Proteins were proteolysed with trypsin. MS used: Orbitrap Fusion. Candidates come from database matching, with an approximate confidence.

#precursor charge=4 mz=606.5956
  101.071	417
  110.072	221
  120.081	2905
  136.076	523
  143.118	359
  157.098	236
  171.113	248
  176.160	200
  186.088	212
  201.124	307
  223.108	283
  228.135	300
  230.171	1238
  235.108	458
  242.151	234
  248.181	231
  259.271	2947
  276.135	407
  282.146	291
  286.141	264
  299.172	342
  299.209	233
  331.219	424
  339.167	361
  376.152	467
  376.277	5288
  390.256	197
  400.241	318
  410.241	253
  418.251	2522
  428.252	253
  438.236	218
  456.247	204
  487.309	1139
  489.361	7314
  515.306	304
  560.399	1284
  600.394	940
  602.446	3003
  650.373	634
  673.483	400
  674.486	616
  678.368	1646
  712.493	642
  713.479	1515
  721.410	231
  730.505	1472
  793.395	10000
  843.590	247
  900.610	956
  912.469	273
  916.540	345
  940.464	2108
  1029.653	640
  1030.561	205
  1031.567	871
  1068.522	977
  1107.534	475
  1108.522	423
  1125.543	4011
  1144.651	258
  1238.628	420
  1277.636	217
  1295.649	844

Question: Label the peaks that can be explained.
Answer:
ion	m/z
y1	376.277
y2	489.361
y3	602.446
y4	730.505
y5	843.590
y6	900.610
y7	1029.653
b1	331.219
b2	418.251
b3	515.306
b4	678.368
b5	793.395
b6	940.464
b7	1068.522
b8	1125.543
b9	1238.628
b10	1295.649
y4-H2O	712.493
y4-NH3	713.479
b2-H2O	400.241
b8-H2O	1107.534
b8-NH3	1108.522
b10-H2O	1277.636
a2	390.256
a3	487.309
a4	650.373
a6	912.469
internal GL-CO	143.118
internal GV	157.098
internal GL	171.113
internal QG	186.088
internal GLG	228.135
internal LQ	242.151
internal FQ	276.135
internal GVE	286.141
internal QGL	299.172
internal PYD	376.152
imm(Q)	101.071
imm(F)	120.081
imm(Y)	136.076
whole tag	230.171

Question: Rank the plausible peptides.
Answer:
1. (+229.16)-TSPYDFQGLGVEGLQILK(+229.16) (confidence 0.99)

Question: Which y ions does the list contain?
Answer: y1, y2, y3, y4, y5, y6 and y7.

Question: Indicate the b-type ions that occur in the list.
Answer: b1, b2, b3, b4, b5, b6, b7, b8, b9 and b10.